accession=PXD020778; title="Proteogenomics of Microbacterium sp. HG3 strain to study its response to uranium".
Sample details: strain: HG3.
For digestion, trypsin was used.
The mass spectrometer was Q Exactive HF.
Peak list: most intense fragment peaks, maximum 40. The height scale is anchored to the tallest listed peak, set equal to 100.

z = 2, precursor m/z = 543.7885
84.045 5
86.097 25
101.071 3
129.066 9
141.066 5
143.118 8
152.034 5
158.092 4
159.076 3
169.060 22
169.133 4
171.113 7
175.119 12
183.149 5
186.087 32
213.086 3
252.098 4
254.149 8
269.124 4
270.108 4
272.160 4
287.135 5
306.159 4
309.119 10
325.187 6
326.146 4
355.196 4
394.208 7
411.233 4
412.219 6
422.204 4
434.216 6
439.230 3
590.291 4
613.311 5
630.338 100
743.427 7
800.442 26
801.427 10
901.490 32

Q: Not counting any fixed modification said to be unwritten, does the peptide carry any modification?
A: No, there is none to report.

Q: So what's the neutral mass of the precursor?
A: Neutral mass = 2 × (m/z − 1.00728) = 1085.562 Da.

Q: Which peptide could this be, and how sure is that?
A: GQTGLPVQMR (very high, 99%)

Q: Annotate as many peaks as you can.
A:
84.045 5 imm. Q-NH3
86.097 25 imm. L/I
101.071 3 imm. Q
129.066 9 ?
141.066 5 internal TG-H2O
143.118 8 internal GL-CO
152.034 5 ?
158.092 4 a2
159.076 3 internal TG
169.060 22 b2-NH3
169.133 4 ?
171.113 7 internal GL
175.119 12 y1
183.149 5 ?
186.087 32 b2
213.086 3 ?
252.098 4 ?
254.149 8 internal TGL-H2O
269.124 4 b3-H2O
270.108 4 b3-NH3
272.160 4 internal TGL
287.135 5 b3
306.159 4 y2
309.119 10 ?
325.187 6 internal PVQ
326.146 4 b4-H2O
355.196 4 ?
394.208 7 ?
411.233 4 ?
412.219 6 ?
422.204 4 ?
434.216 6 y3
439.230 3 b5-H2O
590.291 4 ?
613.311 5 y5-NH3
630.338 100 y5
743.427 7 y6
800.442 26 y7
801.427 10 ?
901.490 32 y8

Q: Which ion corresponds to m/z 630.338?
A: The peak at m/z 630.338 is y5: the last 5 residues (PVQMR), charge 1+.